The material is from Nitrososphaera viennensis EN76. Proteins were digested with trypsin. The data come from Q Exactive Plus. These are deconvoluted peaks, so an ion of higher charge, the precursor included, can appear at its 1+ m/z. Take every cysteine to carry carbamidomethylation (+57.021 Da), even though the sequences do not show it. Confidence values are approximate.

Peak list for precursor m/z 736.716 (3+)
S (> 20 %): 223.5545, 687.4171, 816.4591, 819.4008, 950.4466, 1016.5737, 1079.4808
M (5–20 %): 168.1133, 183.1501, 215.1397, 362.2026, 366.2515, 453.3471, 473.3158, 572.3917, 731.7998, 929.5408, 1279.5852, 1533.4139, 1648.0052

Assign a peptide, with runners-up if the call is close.
GRDLVYDMELSLEDVLRGK - very high, 99%

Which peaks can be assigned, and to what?
473.3158,y4
572.3917,y5 +V
687.4171,y6 +D
816.4591,y7 +E
929.5408,y8 +L
1016.5737,y9 +S
819.4008,b7
950.4466,b8 +M
1079.4808,b9 +E
1279.5852,b11 +LS